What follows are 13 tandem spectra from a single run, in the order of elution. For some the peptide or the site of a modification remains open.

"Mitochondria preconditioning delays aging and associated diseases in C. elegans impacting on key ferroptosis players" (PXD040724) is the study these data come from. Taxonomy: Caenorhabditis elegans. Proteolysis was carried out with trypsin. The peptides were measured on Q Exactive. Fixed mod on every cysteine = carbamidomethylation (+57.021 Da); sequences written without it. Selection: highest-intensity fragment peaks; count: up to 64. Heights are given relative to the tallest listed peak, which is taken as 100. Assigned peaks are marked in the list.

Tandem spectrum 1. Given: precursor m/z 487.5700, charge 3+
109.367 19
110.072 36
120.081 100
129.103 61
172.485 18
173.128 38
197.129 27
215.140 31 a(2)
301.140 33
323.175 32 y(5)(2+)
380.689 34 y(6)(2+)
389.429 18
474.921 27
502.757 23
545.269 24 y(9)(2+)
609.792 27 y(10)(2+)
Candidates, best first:
* ELESELDGEQRR [fairly confident, 90%]
Error: -1.5 ppm
Bonds covered: 4 of 11
Observed mass: 1459.688 Da

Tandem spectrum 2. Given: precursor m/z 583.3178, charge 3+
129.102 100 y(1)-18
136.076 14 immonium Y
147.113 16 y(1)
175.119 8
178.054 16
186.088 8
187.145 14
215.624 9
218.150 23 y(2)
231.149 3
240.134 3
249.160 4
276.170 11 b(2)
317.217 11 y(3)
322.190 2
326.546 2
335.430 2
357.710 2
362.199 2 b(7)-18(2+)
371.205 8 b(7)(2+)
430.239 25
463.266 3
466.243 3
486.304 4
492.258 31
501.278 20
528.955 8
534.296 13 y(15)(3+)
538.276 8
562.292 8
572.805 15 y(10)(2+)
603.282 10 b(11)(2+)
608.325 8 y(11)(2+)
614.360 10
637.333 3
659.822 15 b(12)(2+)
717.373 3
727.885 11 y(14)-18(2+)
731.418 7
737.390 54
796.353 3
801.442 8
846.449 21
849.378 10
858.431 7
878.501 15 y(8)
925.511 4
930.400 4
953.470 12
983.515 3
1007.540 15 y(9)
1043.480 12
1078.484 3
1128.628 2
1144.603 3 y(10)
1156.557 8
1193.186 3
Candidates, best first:
* FKGTVAHEGDYLLVAK [confident, 99%]
Error: +0.6 ppm
Bonds covered: 11 of 15
Observed mass: 1746.932 Da

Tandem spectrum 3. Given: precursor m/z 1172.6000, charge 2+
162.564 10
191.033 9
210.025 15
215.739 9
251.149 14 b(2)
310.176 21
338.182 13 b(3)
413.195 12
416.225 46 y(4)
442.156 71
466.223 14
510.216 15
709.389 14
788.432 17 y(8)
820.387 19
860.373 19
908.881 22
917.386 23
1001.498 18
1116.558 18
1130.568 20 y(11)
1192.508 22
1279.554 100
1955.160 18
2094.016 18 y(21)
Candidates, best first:
* LHSGAFNSTSLVQVDSSVVPSGR [tentative, 60%]
* another sequence or form [tentative, 40%]
Observed mass: 2343.185 Da

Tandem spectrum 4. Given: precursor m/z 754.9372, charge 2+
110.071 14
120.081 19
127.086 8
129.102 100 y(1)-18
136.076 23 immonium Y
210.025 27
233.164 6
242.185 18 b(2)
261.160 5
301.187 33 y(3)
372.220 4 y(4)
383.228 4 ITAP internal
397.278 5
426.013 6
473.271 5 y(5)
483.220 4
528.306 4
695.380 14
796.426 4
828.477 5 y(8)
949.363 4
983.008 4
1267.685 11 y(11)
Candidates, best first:
* IKYYIELITAPGK [fairly confident, 90%]
Error: -3.4 ppm
Bonds covered: 5 of 12
Observed mass: 1507.860 Da

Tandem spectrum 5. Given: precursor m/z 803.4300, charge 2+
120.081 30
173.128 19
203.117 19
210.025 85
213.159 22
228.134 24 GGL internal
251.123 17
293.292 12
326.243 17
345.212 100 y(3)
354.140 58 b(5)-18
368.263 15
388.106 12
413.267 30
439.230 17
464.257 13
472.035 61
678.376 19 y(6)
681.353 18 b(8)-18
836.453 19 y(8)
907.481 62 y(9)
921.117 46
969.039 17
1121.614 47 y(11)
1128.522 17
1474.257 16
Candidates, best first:
* EGAGGLTIAASYGIPTK [fairly confident, 90%]
Error: +2.8 ppm
Bonds covered: 5 of 16
Observed mass: 1604.845 Da

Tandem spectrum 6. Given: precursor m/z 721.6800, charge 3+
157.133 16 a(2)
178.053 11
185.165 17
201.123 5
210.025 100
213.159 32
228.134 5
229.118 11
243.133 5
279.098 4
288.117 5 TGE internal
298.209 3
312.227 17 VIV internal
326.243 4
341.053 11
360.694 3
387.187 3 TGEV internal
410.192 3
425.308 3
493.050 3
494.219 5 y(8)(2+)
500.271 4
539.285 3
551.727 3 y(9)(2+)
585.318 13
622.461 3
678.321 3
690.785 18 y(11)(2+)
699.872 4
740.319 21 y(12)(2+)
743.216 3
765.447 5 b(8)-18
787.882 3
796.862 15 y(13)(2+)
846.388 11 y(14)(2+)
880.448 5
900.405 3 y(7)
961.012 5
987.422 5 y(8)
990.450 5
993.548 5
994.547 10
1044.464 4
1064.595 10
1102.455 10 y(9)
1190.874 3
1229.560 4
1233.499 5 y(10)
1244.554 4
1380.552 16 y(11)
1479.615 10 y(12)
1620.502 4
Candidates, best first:
* LATGEVIVFMDSHCEVAER [fairly confident, 90%]
Error: +2.1 ppm
Bonds covered: 8 of 18
Observed mass: 2162.018 Da

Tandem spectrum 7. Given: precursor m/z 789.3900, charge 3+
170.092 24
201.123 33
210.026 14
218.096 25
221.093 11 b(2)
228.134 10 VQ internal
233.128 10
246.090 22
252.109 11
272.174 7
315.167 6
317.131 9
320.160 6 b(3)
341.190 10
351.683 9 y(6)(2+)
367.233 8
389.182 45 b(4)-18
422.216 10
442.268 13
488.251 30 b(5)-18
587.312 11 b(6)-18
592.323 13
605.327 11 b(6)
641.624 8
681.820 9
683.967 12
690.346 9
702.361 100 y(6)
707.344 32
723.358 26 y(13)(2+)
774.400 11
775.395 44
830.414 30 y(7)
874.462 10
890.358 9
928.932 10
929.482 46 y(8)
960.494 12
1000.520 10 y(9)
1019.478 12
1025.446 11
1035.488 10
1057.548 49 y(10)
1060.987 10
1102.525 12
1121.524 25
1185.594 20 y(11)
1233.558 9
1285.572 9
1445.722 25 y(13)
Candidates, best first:
* GYVSVVVGCPYQGAVQPEMVAR [fairly confident, 90%]
Error: -3.3 ppm
Bonds covered: 10 of 21
Observed mass: 2365.148 Da

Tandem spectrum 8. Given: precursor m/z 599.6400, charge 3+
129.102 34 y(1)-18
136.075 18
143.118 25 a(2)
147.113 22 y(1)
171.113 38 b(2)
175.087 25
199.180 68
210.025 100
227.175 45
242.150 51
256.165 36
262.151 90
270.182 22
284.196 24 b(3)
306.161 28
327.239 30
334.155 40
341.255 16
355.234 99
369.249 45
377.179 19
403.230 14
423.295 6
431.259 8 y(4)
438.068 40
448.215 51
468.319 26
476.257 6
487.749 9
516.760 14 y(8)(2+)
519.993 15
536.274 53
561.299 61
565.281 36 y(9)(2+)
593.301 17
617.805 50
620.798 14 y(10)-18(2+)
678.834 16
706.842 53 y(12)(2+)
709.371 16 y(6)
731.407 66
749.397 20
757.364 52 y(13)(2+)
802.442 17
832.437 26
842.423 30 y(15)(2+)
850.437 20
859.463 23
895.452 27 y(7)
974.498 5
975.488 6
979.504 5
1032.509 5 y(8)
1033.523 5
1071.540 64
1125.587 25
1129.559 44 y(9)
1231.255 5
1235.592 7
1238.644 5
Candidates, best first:
* IGLTGPEPHWFMGNLK [confident, 99%]
Error: -5.4 ppm
Bonds covered: 10 of 15
Observed mass: 1795.898 Da

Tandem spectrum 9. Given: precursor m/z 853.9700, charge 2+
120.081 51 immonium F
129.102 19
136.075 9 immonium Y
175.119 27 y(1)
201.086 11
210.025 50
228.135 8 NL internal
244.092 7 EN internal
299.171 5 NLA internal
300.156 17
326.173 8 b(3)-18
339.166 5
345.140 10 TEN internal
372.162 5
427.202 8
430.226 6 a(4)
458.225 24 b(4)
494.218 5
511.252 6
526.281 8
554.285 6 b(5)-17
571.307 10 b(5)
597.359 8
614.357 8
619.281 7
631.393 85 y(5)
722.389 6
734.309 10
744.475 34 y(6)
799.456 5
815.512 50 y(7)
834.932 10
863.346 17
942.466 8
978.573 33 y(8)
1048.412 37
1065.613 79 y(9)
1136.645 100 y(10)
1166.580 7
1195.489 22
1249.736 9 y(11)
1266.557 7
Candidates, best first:
* LTENLASYAIPVFIR [fairly confident, 90%]
Error: -8.7 ppm
Bonds covered: 8 of 14
Observed mass: 1705.925 Da

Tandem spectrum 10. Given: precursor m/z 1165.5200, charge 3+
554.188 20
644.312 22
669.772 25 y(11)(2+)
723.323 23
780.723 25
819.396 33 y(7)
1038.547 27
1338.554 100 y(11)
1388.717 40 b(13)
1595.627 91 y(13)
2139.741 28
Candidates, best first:
* ALGTFDLSGHILYTSCYPCPMCMGGCLWAR [tentative, 60%]
* another sequence or form [tentative, 40%]
Observed mass: 3493.538 Da

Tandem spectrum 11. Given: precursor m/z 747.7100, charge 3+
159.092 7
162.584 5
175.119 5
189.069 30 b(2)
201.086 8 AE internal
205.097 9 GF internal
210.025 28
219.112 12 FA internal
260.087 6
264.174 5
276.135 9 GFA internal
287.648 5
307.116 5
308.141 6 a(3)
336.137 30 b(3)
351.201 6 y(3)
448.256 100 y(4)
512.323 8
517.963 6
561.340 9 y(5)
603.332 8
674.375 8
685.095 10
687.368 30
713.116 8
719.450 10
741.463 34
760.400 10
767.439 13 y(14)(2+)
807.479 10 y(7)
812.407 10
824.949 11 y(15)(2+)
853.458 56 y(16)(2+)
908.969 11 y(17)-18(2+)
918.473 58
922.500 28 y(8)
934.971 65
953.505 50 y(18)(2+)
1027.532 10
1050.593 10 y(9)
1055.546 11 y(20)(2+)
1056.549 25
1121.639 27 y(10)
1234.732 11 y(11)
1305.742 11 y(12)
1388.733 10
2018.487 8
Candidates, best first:
* MGFAEGDLDALAKDVFLPGFK [confident, 99%]
Error: -4.7 ppm
Bonds covered: 15 of 20
Observed mass: 2240.108 Da

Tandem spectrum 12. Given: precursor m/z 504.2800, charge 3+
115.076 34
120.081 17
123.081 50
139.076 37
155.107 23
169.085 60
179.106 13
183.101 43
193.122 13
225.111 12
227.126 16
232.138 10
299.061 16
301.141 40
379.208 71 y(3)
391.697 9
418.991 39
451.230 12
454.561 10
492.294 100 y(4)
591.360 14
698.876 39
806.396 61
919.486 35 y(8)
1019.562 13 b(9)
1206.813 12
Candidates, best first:
* LDHILQIDALTMK [leaning, 80%]
* another sequence or form [doubtful, 20%]
Observed mass: 1509.818 Da

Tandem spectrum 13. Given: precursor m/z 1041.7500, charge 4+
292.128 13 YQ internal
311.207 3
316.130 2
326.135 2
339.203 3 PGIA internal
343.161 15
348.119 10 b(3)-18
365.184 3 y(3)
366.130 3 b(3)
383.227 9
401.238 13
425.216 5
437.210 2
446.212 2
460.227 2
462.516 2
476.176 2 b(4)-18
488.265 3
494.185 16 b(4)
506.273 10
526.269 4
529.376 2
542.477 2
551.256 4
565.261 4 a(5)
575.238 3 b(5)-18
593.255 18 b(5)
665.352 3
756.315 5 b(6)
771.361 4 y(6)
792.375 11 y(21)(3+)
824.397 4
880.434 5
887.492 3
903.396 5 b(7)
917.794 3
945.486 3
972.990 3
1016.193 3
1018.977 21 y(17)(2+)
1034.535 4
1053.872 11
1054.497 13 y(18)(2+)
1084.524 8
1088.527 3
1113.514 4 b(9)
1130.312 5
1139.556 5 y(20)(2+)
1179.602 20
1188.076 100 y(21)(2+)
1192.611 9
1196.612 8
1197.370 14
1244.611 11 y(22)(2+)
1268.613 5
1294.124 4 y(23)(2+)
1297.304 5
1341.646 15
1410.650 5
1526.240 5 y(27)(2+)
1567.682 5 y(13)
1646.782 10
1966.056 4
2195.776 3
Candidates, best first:
* DSYQVYFPLMTTMVLPGIAPMLQHSNVTEEYKDSMK [fairly confident, 90%]
Error: -1.3 ppm
Bonds covered: 15 of 35
Observed mass: 4162.971 Da